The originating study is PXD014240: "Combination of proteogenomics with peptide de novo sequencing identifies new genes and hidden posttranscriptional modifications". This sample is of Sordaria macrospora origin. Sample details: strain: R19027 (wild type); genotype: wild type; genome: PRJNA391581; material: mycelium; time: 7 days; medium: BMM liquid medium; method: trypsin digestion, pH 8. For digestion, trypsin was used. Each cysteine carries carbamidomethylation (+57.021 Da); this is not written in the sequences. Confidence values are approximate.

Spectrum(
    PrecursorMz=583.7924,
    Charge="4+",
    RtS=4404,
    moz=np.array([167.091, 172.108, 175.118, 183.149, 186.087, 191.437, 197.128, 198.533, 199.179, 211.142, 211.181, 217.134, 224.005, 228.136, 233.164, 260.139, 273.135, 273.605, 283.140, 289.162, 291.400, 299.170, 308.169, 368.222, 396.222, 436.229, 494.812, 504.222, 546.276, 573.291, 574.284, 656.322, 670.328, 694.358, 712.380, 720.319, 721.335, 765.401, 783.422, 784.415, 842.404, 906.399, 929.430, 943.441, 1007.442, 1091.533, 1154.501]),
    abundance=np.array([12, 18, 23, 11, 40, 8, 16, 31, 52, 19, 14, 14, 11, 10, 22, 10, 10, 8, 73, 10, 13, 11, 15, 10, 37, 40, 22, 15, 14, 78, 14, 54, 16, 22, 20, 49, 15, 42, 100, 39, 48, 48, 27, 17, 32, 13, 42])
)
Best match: LLGHFGSAPGQIFTWM(ox)HFNR (prob. 99%)
Mods: oxidation on M16; Elemental formula: C109H154N30O26S; Calculated mass: 2331.1371 Da; Error: +1.4 ppm; Explained intensity: 67%; Bond coverage: 10 of 19; Protein: Phosphoketolase (SMACR_06396, A0A8S8ZI62); Measured neutral mass: 2331.140 Da; Order not fixed by the main ion series: L1-S7, P9-I12
Assigned peaks: y1 = 175.118; int(GQ) = 186.087; a2 = 199.179; int(PGQ) = 283.140; y2 = 289.162; int(GQI) = 299.170; int(LGH) = 308.169; int(PGQI) = 396.222; y3 = 436.229; y7^2 = 504.222; y4 = 573.291; y5-64 = 656.322; b7-18 = 694.358; b7 = 712.380; y5 = 720.319; b8-18 = 765.401; b8 = 783.422; y6-64 = 842.404; y6 = 906.399; y7 = 1007.442; y8 = 1154.501